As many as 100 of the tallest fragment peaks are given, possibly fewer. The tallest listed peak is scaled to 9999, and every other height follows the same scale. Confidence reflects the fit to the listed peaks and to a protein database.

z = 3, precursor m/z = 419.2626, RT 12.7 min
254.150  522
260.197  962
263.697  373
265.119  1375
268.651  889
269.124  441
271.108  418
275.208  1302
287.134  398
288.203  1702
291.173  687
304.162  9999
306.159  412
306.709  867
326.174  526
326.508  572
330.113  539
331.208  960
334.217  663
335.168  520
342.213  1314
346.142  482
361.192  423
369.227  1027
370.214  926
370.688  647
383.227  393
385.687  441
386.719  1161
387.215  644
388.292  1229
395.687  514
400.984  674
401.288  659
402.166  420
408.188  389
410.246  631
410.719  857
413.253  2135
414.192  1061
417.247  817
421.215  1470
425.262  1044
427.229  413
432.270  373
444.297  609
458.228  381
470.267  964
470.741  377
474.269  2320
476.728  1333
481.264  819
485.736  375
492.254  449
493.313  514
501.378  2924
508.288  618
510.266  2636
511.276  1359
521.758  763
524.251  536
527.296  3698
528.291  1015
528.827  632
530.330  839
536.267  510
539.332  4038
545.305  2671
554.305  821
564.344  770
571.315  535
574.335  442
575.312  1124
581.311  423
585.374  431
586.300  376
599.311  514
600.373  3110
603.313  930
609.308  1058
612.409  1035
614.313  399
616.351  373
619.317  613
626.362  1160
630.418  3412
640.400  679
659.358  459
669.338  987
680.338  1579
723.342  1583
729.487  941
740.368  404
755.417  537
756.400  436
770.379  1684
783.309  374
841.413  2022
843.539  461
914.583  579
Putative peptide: KAAAANVELLKK - 99%
Modified residues: none
Monoisotopic mass: 1254.7660 Da
Mass error: -0.0 ppm
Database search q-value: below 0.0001
Protein's organism: Myxococcus xanthus
Measured neutral mass: 1254.766 Da
Peaks accounted for: 527.296 = b6, 630.418 = y5, 501.378 = y4, 510.266 = b6-NH3, 413.253 = b5, 342.213 = b4, 275.208 = y2, 388.292 = y3, 626.362 = b7, 612.409 = y5-H2O, 729.487 = y6, 306.709 = y5-H2O^2, 564.344 = y11^2, 528.827 = y10^2, 914.583 = y8, 755.417 = b8, 254.150 = b3-NH3, 493.313 = y9^2, 843.539 = y7

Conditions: The analysed material came from Myxococcus xanthus DK 1622. Sample details: strain: DK1622 background; material: cells. Proteolysis: trypsin. Mass spectrometer Orbitrap Exploris 480, fragmentation HCD.